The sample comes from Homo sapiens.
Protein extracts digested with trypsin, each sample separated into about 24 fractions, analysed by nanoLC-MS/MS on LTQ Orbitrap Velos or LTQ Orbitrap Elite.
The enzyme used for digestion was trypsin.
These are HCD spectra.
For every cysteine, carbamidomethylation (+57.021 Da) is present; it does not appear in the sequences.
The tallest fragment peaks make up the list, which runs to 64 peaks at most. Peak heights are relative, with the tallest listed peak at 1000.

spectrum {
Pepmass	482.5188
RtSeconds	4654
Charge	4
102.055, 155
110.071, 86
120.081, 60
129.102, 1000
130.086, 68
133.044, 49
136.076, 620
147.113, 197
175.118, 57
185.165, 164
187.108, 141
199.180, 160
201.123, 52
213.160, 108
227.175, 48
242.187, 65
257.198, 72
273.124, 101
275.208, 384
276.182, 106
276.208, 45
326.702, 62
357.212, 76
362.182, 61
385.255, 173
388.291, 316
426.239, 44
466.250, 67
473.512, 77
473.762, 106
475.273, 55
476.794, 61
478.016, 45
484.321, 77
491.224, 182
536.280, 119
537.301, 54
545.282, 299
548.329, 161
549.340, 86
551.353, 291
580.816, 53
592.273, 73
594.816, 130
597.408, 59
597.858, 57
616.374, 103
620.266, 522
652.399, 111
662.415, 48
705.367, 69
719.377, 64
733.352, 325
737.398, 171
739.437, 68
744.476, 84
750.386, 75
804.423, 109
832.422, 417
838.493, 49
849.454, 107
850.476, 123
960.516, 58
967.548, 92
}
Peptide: (ac)-RYEEIVKEVSTYIKK - secure
Calculated monoisotopic mass: 1926.0462 Da
Precursor error: -0.1 ppm
Backbone bonds with an ion: 13 of 14
Measured neutral mass: 1926.046 Da
Residues whose order the peaks leave open: R1-Y2
Labelled peaks: 147.113 is y1, 275.208 is y2, 388.291 is y3, 551.353 is y4, 276.182 is y4²⁺, 652.399 is y5, 326.702 is y5²⁺, 739.437 is y6, 838.493 is y7, 967.548 is y8, 548.329 is y9²⁺, 597.858 is y10²⁺, 362.182 is b2, 491.224 is b3, 620.266 is b4, 733.352 is b5, 832.422 is b6, 960.516 is b7, 545.282 is b8²⁺, 594.816 is b9²⁺, 129.102 is y1-H2O, 130.086 is y1-NH3, 257.198 is y2-H2O, 475.273 is y8-H2O²⁺, 536.280 is b8-H2O²⁺, 592.273 is a4, 804.423 is a6, 478.016 is precursor-H2O⁴⁺, 185.165 is internal IV-CO, 187.108 is internal VS, 213.160 is internal IV, 242.187 is internal IK, 357.212 is internal VKE, 102.055 is imm(E), 136.076 is imm(Y)